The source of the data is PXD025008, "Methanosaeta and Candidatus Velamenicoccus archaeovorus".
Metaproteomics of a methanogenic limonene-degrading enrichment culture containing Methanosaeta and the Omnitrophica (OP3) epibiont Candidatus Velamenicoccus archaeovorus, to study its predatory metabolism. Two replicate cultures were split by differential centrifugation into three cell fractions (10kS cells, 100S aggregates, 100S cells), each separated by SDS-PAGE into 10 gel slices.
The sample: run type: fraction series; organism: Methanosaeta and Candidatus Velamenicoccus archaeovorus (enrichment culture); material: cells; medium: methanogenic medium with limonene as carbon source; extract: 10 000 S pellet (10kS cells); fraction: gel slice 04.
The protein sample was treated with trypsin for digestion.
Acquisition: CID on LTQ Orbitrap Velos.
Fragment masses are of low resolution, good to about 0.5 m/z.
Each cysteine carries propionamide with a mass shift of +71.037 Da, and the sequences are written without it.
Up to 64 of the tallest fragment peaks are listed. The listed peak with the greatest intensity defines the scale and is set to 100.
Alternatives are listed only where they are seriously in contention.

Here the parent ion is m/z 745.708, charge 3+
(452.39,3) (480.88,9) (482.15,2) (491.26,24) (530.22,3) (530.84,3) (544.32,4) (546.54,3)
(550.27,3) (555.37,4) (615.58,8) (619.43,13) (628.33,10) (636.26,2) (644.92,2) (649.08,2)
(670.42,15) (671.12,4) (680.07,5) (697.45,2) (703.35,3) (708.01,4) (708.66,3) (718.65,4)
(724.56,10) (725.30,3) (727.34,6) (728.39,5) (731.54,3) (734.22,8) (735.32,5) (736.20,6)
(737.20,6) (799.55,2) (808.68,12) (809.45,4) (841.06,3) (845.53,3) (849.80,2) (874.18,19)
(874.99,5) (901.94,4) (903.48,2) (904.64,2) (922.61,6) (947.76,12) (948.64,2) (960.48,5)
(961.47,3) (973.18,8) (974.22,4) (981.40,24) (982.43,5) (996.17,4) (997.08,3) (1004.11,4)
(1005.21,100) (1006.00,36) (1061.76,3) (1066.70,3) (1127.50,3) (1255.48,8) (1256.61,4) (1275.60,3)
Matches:
- LIDM[+15.9949]MEQEGLVGPYVGSKPR (prob. 0.80)
- LIDMM[+15.9949]EQEGLVGPYVGSKPR (prob. 0.15)
These differ only in where the modification sits.
Ion assignments under the best match:
544.32  y5
903.48  y8
960.48  y9
480.88  y9 2+
615.58  y12 2+
680.07  y13 2+
808.68  y15 2+
874.18  y16 2+
947.76  y17 2+
1005.21  y18 2+
670.42  y18 3+
1061.76  y19 2+
1275.60  b11
961.47  y9 13C